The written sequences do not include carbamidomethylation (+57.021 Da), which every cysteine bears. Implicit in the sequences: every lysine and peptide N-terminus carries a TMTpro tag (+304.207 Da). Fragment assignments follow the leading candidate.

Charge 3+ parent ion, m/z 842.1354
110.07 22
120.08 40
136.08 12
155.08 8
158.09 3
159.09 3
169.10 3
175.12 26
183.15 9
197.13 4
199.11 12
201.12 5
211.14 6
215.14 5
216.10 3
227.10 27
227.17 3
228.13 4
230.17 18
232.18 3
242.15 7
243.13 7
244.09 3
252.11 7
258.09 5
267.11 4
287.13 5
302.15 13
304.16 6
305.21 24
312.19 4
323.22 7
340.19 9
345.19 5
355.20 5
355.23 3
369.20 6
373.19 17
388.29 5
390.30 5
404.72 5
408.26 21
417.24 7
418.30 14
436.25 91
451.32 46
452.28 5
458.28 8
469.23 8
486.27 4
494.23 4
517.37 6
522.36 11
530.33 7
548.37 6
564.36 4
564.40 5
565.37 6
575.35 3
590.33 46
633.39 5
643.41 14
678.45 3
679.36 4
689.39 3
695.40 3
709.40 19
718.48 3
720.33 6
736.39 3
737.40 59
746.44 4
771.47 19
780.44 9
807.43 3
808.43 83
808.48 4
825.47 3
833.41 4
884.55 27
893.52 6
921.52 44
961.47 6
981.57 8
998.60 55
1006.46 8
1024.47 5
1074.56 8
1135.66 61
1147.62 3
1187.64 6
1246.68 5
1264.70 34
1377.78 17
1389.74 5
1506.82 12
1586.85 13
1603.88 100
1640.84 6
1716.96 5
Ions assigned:
175.12: y1+
304.16: y2+
417.24: y3+
530.33: y4+
643.41: y5+
771.47: y6+
884.55: y7+
998.60: y8+
1135.66: y9+
1264.70: y10+
1377.78: y11+
689.39: y11++
1506.82: y12+
1603.88: y13+
1716.96: y14+
436.25: b1+
590.33: b3+
737.40: b4+
808.43: b5+
921.52: b6+
1147.62: b8+
1389.74: b10+
1640.84: b12+
158.09: y1-NH3+
287.13: y2-NH3+
981.57: y8-NH3+
1246.68: y10-H2O+
1586.85: y13-NH3+
408.26: a1+
709.40: a4+
780.44: a5+
893.52: a6+
155.08: int PG
183.15: int LP-CO
199.11: int PE-CO
211.14: int LP
215.14: int EL-CO
227.10: int PE
227.17: int LL
228.13: int NL
242.15: int LQ
243.13: int EL
252.11: int HN
267.11: int EH
302.15: int PGF
340.19: int LPE
355.23: int LQL
373.19: int PGFA
469.23: int PELE
486.27: int PGFAL
494.23: int LEHN
720.33: int PELEHN
110.07: Imm-H
120.08: Imm-F
305.21: cleaved tag
Proposed peptide: MPGFALPELEHNLQLLIER
Assignment confidence: very high, 99%
Runners-up: -
Precursor mass error: -0.0 ppm
Bond coverage: 17 of 18
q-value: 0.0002
Protein's organism: Mus musculus
Measured neutral mass: 2523.384 Da
Order taken from the database: P2-G3

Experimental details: The specimen is from Mus musculus. The sample: material: chondrocytes; extract: total protein (unenriched); fraction: 01. The peptides come from proteins digested with trypsin. Instrument used: Orbitrap Fusion Lumos.